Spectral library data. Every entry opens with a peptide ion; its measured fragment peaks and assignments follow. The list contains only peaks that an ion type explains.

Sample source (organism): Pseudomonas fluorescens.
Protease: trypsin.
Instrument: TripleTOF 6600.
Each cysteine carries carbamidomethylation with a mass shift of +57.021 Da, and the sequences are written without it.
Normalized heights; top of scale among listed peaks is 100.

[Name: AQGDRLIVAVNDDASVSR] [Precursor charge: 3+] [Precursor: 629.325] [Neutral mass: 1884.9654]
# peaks
(86.0964,7%) [imm(L/I)]
(175.1190,9%) [y1]
(448.2535,5%) [y4]
(519.2901,11%) [y5]
(624.3198,4%) [b6-NH3]
(634.3173,26%) [y6]
(641.3384,5%) [b6]
(726.4277,5%) [a7]
(749.3375,30%) [y7]
(754.4194,15%) [b7]
(804.3969,3%) [b16-NH3^2]
(846.3617,7%) [y8-NH3]
(853.4880,15%) [b8]
(863.3862,100%) [y8]
(924.5172,64%) [b9]
(962.4526,16%) [y9]
(1023.5928,11%) [b10]
(1033.4841,20%) [y10]
//
P(correct): 0.98

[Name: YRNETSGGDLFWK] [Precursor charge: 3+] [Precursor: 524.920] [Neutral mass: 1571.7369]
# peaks
(86.0964,10%) [imm(L/I)]
(120.0804,3%) [imm(F)]
(129.1035,4%) [y1-H2O]
(136.0758,7%) [imm(Y)]
(332.6531,7%) [b5^2]
(333.1889,5%) [y2]
(434.2113,5%) [b3]
(480.2638,22%) [y3]
(535.2609,10%) [a4]
(563.2565,28%) [b4]
(593.3478,14%) [y4]
(636.3135,7%) [a5]
(664.3027,26%) [b5]
(708.3748,11%) [y5]
(751.3370,12%) [b6]
(765.3928,24%) [y6]
(808.3579,3%) [b7]
(822.4102,89%) [y7]
(891.4414,4%) [y8-H2O]
(909.4434,100%) [y8]
(980.4092,7%) [b9]
//
P(correct): 0.99